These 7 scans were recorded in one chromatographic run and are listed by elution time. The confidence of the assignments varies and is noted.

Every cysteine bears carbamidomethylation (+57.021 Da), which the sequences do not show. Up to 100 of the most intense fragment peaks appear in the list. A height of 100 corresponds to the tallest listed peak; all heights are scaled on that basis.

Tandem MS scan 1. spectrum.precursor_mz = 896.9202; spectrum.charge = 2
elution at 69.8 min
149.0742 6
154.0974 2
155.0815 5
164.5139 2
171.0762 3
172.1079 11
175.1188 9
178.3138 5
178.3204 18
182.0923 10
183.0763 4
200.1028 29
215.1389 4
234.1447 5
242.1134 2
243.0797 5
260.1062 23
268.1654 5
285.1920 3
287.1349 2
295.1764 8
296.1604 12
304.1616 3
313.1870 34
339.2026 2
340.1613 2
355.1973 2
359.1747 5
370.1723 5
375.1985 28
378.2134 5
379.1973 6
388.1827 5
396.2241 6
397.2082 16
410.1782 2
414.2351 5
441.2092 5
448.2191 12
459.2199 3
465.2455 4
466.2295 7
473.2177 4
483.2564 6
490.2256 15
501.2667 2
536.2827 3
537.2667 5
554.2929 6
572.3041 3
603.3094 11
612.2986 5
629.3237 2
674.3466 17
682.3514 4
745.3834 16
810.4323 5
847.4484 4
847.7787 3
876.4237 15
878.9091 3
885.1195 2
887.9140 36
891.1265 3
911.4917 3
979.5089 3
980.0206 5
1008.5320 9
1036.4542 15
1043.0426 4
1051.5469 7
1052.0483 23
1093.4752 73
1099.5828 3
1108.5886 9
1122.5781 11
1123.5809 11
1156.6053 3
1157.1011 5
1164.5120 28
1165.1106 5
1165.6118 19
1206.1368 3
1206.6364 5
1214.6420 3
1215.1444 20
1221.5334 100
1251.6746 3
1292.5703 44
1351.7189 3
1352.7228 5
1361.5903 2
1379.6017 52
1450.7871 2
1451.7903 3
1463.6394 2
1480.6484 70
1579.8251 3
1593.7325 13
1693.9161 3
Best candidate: QAITSAGAGCMAALDAER 99%
Theoretical neutral mass: 1791.8244 Da | Share of listed intensity explained: 67% | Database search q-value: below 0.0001
Peak labels: 1221.5334 -> y12 | 1093.4752 -> y10 | 1480.6484 -> y15 | 1379.6017 -> y14 | 1292.5703 -> y13 | 887.9140 -> parent-H2O 2+ | 313.1870 -> b3 | 200.1028 -> b2 | 1164.5120 -> y11 | 375.1985 -> y3 | 674.3466 -> y6 | 745.3834 -> y7 | 397.2082 -> b4-NH3 | 1036.4542 -> y9 | 876.4237 -> y8 | 490.2256 -> y4 | 1593.7325 -> y16 | 296.1604 -> b3-NH3 | 172.1079 -> a2 | 603.3094 -> y5 | 182.0923 -> b2-H2O | 175.1188 -> y1 | 295.1764 -> b3-H2O | 396.2241 -> b4-H2O | 554.2929 -> b6-H2O | 483.2564 -> b5-H2O | 414.2351 -> b4 | 612.2986 -> b7-NH3 | 215.1389 -> internal IT | 682.3514 -> b8-H2O | 183.0763 -> b2-NH3 | 304.1616 -> y2 | 572.3041 -> b6 | 285.1920 -> a3 | 1361.5903 -> y14-H2O | 287.1349 -> y2-NH3 | 501.2667 -> b5 | 629.3237 -> b7
Probable second peptide in the scan: MQVNISGHQLEVTKPLREYTESK/3 at m/z 896.47, with 234.1447 -> y2 | 260.1062 -> b2 | 359.1747 -> b3 | 473.2177 -> b4 | 1122.5781 -> y9 | 1351.7189 -> y11 | 1450.7871 -> y12 | 1579.8251 -> y13

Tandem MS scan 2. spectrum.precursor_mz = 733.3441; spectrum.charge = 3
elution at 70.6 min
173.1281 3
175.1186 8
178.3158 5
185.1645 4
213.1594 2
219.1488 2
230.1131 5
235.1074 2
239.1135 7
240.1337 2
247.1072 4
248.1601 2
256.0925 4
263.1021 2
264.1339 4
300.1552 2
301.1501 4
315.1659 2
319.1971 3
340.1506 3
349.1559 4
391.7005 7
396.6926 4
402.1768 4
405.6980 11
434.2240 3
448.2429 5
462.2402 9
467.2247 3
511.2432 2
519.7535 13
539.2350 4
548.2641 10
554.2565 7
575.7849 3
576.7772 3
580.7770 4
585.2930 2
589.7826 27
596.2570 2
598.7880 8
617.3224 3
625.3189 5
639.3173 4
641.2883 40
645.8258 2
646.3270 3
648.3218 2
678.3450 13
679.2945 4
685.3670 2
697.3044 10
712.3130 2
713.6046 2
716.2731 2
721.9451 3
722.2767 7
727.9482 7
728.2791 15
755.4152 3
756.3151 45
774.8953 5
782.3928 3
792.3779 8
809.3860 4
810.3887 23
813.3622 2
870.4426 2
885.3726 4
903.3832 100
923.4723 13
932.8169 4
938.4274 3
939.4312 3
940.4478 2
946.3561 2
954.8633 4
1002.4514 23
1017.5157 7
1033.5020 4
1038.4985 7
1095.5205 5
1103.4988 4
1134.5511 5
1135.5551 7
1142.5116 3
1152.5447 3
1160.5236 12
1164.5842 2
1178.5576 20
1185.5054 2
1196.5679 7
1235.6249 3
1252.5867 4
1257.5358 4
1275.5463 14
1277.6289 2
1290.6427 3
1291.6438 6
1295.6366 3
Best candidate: THYHGTLIDGTVFDSSYER 99%
Theoretical neutral mass: 2197.0076 Da | Share of listed intensity explained: 69% | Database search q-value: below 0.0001
Peak labels: 903.3832 -> y7 | 756.3151 -> y6 | 641.2883 -> y5 | 589.7826 -> b11-H2O 2+ | 810.3887 -> b7 | 1002.4514 -> y8 | 1178.5576 -> b11-H2O | 1275.5463 -> y11 | 519.7535 -> b9 2+ | 923.4723 -> b8 | 1160.5236 -> y10 | 405.6980 -> b7 2+ | 697.3044 -> b6 | 548.2641 -> b10 2+ | 462.2402 -> b8 2+ | 792.3779 -> b7-H2O | 175.1186 -> y1 | 598.7880 -> b11 2+ | 1038.4985 -> b9 | 239.1135 -> b2 | 554.2565 -> y4 | 1196.5679 -> b11 | 1095.5205 -> b10 | 402.1768 -> b3 | 396.6926 -> b7-H2O 2+ | 539.2350 -> b4 | 349.1559 -> b6 2+ | 885.3726 -> y7-H2O | 679.2945 -> b6-H2O | 1257.5358 -> y11-H2O | 1103.4988 -> y9 | 639.3173 -> b12-H2O 2+ | 340.1506 -> b6-H2O 2+ | 467.2247 -> y3 | 1295.6366 -> b12 | 782.3928 -> a7 | 1142.5116 -> y10-H2O | 1277.6289 -> b12-H2O | 596.2570 -> b5 | 263.1021 -> internal FD | 648.3218 -> b12 2+ | 235.1074 -> internal FD-CO | 511.2432 -> a4

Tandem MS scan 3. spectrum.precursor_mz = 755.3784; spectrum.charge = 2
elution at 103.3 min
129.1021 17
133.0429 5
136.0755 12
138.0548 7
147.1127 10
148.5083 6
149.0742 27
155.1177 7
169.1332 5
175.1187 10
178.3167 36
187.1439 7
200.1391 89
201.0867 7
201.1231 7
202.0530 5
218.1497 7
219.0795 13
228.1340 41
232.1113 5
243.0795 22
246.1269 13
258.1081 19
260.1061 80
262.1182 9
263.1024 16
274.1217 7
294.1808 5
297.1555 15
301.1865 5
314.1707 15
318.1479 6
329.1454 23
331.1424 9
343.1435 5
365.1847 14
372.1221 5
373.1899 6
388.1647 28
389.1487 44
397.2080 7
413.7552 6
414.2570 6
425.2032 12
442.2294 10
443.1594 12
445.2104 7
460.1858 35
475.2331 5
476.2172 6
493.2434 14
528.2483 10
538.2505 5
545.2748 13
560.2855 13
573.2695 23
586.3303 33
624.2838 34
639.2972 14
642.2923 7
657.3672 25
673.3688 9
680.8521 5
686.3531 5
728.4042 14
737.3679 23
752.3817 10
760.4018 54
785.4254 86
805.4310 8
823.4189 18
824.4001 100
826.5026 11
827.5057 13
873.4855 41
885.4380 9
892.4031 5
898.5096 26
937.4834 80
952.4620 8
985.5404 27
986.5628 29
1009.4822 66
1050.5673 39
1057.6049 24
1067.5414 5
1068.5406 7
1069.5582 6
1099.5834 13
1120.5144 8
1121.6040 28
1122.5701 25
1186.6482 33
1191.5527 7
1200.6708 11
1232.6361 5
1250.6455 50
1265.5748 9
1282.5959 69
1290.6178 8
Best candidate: MQEALISLMQM[Oxidation]AK 99%
Theoretical neutral mass: 1508.7401 Da | Share of listed intensity explained: 53% | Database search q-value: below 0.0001
Peak labels: 824.4001 -> y7 | 200.1391 -> y2-H2O | 937.4834 -> y8 | 260.1061 -> b2 | 760.4018 -> y7-CH4SO | 1250.6455 -> y11 | 389.1487 -> b3 | 873.4855 -> y8-CH4SO | 1050.5673 -> y9 | 460.1858 -> b4 | 624.2838 -> y5 | 1186.6482 -> y11-CH4SO | 986.5628 -> y9-CH4SO | 1121.6040 -> y10 | 1057.6049 -> y10-CH4SO | 329.1454 -> internal QEA | 573.2695 -> b5 | 737.3679 -> y6 | 243.0795 -> b2-NH3 | 129.1021 -> y1-H2O | 314.1707 -> internal EAL | 493.2434 -> y4 | 365.1847 -> y3 | 545.2748 -> a5 | 560.2855 -> y5-CH4SO | 443.1594 -> b4-NH3 | 147.1127 -> y1 | 442.2294 -> internal QEAL | 673.3688 -> y6-CH4SO | 201.1231 -> y2-NH3 | 218.1497 -> y2 | 476.2172 -> y4-NH3 | 373.1899 -> internal LMQ | 301.1865 -> y3-CH4SO | 1232.6361 -> y11-H2O | 680.8521 -> y12-H2O 2+ | 475.2331 -> y4-H2O | 232.1113 -> a2 | 686.3531 -> b6 | 372.1221 -> b3-NH3

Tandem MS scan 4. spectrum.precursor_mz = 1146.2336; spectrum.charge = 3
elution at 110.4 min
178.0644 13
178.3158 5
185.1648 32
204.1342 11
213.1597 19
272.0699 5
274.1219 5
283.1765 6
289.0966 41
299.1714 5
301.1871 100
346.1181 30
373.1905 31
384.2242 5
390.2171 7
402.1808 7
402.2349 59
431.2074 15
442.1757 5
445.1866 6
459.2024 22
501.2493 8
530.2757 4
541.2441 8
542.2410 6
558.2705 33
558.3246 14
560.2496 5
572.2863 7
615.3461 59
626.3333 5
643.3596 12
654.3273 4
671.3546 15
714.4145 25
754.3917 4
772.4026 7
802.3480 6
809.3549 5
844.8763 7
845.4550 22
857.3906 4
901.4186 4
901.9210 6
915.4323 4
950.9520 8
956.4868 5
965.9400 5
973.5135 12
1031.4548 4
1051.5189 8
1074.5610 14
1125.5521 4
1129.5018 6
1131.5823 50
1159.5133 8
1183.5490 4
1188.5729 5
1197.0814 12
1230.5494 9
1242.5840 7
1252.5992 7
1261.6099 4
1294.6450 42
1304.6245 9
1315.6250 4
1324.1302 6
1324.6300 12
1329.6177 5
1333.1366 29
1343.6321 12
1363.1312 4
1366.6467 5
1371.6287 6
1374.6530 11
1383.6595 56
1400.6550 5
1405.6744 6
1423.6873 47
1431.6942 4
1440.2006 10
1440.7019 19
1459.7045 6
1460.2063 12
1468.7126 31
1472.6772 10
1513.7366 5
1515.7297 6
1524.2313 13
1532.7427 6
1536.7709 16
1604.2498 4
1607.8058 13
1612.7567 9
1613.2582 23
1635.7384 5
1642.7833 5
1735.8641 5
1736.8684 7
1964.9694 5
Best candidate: VICQGITGSQGSFHTQQAIEYGTQMVGGVTPGK 45%; or VICQGITGSQGSFHTQQALEYGTQMVGGVTPGK 45%
Leucine and isoleucine cannot be told apart here.
Peak labels (best match): 301.1871 -> y3 | 402.2349 -> y4 | 615.3461 -> y7 | 1383.6595 -> y27 2+ | 1131.5823 -> y12 | 1423.6873 -> y14 | 1294.6450 -> y13 | 289.0966 -> internal CQ | 558.2705 -> b5 | 185.1648 -> a2 | 373.1905 -> b3 | 346.1181 -> internal CQG | 1333.1366 -> y26 2+ | 714.4145 -> y8 | 1613.2582 -> y31 2+ 13C | 845.4550 -> y9 | 459.2024 -> internal ICQG | 213.1597 -> b2 | 1536.7709 -> y15 | 671.3546 -> b6 | 1074.5610 -> y11 | 558.3246 -> y6 | 1607.8058 -> y16 | 1524.2313 -> y30-NH3 2+ | 1197.0814 -> y23 2+ | 1324.6300 -> y26-NH3 2+ | 643.3596 -> a6 | 1460.2063 -> y29-NH3 2+ | 973.5135 -> y10 | 1374.6530 -> y27-H2O 2+ | 204.1342 -> y2 | 1304.6245 -> y25 2+ | 1612.7567 -> y31 2+ | 501.2493 -> b4 | 1051.5189 -> y20 2+ | 950.9520 -> b18 2+ | 541.2441 -> b5-NH3 | 772.4026 -> b7 | 1252.5992 -> y24-NH3 2+ | 402.1808 -> internal ICQ | 1736.8684 -> y17 13C | 1405.6744 -> y14-H2O | 1532.7427 -> y30 2+ | 1324.1302 -> y26-H2O 2+ | 283.1765 -> y3-H2O | 1735.8641 -> y17 | 1964.9694 -> y19 | 274.1219 -> internal IC | 1188.5729 -> b12 | 299.1714 -> y7-H2O 2+ | 956.4868 -> y10-NH3 | 384.2242 -> y4-H2O | 754.3917 -> b7-H2O | 1604.2498 -> y31-NH3 2+ | 530.2757 -> a5 | 1431.6942 -> y28-NH3 2+ | 915.4323 -> b17 2+ | 654.3273 -> b6-NH3

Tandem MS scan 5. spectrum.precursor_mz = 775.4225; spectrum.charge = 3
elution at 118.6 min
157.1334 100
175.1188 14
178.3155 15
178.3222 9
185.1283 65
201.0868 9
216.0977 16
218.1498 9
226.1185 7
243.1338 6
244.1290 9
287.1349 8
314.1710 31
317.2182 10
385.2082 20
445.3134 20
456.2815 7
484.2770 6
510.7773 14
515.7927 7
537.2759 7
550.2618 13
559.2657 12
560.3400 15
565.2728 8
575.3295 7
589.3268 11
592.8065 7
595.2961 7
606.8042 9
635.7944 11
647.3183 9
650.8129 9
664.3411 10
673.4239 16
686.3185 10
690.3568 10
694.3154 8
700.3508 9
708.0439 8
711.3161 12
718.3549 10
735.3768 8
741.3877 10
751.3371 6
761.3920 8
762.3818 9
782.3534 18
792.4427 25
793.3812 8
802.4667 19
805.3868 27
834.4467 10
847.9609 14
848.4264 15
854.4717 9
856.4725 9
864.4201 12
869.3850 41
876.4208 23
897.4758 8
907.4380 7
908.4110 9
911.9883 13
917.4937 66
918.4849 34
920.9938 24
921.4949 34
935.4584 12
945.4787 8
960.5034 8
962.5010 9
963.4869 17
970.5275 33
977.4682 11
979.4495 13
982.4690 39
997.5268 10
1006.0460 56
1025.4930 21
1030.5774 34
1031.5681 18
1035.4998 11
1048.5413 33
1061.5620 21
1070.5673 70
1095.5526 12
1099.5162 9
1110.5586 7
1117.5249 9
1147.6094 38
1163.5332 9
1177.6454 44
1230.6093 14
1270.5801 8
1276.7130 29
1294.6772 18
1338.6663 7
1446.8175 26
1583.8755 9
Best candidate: ALEAVEQHGIVFIDEIDKVAK 99%
Theoretical neutral mass: 2323.2424 Da | Share of listed intensity explained: 57% | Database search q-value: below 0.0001
Peak labels: 157.1334 -> a2 | 1070.5673 -> y19 2+ | 917.4937 -> y8 | 185.1283 -> b2 | 1006.0460 -> y18 2+ | 1177.6454 -> y10 | 1147.6094 -> b11 | 1030.5774 -> y9 | 921.4949 -> y16 2+ 13C | 1048.5413 -> b10 | 970.5275 -> y17 2+ | 314.1710 -> b3 | 1276.7130 -> y11 | 1446.8175 -> y13 | 792.4427 -> y14 2+ | 920.9938 -> y16 2+ | 1061.5620 -> y19-H2O 2+ | 385.2082 -> b4 | 445.3134 -> y4 | 802.4667 -> y7 | 1294.6772 -> b12 | 673.4239 -> y6 | 560.3400 -> y5 | 847.9609 -> y15-NH3 2+ | 911.9883 -> y16-H2O 2+ | 935.4584 -> b9 | 589.3268 -> y10 2+ | 997.5268 -> y18-NH3 2+ | 317.2182 -> y3 | 244.1290 -> internal DK | 1583.8755 -> y14 | 218.1498 -> y2 | 201.0868 -> internal EA | 856.4725 -> y15 2+ | 515.7927 -> y9 2+ | 456.2815 -> a5 | 243.1338 -> internal LE | 484.2770 -> b5

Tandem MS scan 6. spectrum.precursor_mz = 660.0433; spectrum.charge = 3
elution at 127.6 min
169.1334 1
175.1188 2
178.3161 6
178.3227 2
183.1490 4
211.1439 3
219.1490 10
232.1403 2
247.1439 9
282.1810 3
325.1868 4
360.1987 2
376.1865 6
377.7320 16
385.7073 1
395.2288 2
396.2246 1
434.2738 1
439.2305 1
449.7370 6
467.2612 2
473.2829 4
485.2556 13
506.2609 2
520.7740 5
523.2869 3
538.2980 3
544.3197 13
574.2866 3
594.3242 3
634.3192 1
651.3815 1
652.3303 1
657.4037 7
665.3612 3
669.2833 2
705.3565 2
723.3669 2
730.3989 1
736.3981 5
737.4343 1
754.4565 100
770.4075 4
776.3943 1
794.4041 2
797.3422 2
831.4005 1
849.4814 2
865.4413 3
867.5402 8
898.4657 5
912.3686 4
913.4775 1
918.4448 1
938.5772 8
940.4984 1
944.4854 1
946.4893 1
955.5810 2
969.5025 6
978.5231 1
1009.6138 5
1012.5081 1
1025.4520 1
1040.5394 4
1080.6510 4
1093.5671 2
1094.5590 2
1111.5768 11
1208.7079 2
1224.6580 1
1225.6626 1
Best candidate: FVEPTPVQAAAIPLALQGR 99%
Theoretical neutral mass: 1977.1047 Da | Share of listed intensity explained: 76% | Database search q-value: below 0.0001
Peak labels: 754.4565 -> y7 | 377.7320 -> y7 2+ | 544.3197 -> y5 | 1111.5768 -> b11 | 219.1490 -> a2 | 247.1439 -> b2 | 938.5772 -> y9 | 867.5402 -> y8 | 657.4037 -> y6 | 969.5025 -> b9 | 376.1865 -> b3 | 898.4657 -> b8 | 1009.6138 -> y10 | 1040.5394 -> b10 | 473.2829 -> y4 | 1080.6510 -> y11 | 183.1490 -> internal IP-CO | 325.1868 -> internal PVQ | 770.4075 -> b7 | 538.2980 -> internal PVQAAA | 211.1439 -> internal IP | 282.1810 -> internal AIP | 594.3242 -> internal PTPVQA | 574.2866 -> b5 | 523.2869 -> internal PTPVQ | 395.2288 -> internal PTPV | 467.2612 -> internal PVQAA | 175.1188 -> y1 | 360.1987 -> y3 | 1208.7079 -> y12 | 1094.5590 -> b11-NH3 | 1093.5671 -> b11-H2O | 232.1403 -> y2 | 1225.6626 -> b12 13C | 1224.6580 -> b12 | 396.2246 -> internal PVQA | 737.4343 -> y7-NH3 | 434.2738 -> y8 2+

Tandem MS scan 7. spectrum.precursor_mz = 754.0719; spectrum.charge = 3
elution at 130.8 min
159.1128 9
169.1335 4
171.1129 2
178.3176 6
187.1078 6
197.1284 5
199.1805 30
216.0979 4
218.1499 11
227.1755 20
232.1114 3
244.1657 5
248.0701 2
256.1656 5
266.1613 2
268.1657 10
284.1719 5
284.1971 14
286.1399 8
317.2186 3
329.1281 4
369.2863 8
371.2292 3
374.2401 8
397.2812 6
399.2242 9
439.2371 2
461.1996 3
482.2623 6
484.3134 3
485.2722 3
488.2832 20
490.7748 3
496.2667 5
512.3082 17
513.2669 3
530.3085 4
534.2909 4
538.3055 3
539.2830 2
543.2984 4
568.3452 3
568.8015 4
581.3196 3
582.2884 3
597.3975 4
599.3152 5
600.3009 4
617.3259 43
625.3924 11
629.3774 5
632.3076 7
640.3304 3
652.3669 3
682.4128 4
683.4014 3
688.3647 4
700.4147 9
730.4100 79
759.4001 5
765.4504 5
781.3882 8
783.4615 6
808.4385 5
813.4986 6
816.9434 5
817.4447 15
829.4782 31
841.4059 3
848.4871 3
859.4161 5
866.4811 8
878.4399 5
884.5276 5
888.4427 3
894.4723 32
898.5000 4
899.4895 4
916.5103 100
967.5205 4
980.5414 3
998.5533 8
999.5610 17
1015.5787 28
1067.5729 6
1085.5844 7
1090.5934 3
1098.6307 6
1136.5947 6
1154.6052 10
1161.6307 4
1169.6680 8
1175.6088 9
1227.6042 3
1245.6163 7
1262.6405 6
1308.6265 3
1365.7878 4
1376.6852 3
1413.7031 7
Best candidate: IIGIDLGTTNSCVSVLENGVAK 90%
Theoretical neutral mass: 2259.1780 Da | Share of listed intensity explained: 65% | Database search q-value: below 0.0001
Peak labels: 916.5103 -> y9 | 730.4100 -> y7 | 617.3259 -> y6 | 829.4782 -> y8 | 199.1805 -> a2 | 1015.5787 -> y10 | 227.1755 -> b2 | 488.2832 -> y5 | 512.3082 -> b5 | 284.1971 -> b3 | 625.3924 -> b6 | 218.1499 -> y2 | 1175.6088 -> y11 | 399.2242 -> internal IGID | 159.1128 -> y3 2+ | 374.2401 -> y4 | 286.1399 -> internal GID | 998.5533 -> b10 | 369.2863 -> a4 | 1085.5844 -> b11 | 1413.7031 -> b14-H2O | 1245.6163 -> b12 | 1262.6405 -> y12 | 187.1078 -> internal VS | 1067.5729 -> b11-H2O | 783.4615 -> b8 | 397.2812 -> b4 | 599.3152 -> y6-H2O | 765.4504 -> b8-H2O | 899.4895 -> y9-NH3 | 600.3009 -> y6-NH3 | 597.3975 -> a6 | 898.5000 -> y9-H2O | 216.0979 -> internal TN | 682.4128 -> b7 | 1227.6042 -> b12-H2O | 980.5414 -> b10-H2O | 1376.6852 -> y13 | 317.2186 -> y3 | 484.3134 -> a5 | 171.1129 -> internal IG | 248.0701 -> internal SC
Probable second peptide in the scan: YGYKPTAIPVAVDALAVFVHK/3 at m/z 753.76, with 284.1719 -> y2 | 530.3085 -> y4 | 629.3774 -> y5 | 700.4147 -> y6 | 781.3882 -> b7 | 813.4986 -> y7 | 894.4723 -> b8 | 999.5610 -> y9 | 1090.5934 -> b10 | 1098.6307 -> y10 | 1161.6307 -> b11 | 1169.6680 -> y11 | 1365.7878 -> y13

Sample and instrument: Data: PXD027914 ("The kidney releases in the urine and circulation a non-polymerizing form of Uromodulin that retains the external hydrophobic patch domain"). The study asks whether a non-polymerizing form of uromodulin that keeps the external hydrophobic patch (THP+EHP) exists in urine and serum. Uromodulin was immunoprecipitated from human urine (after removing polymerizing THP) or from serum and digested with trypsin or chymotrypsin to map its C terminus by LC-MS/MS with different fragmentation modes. Digestion enzyme: trypsin. Frag. method: HCD.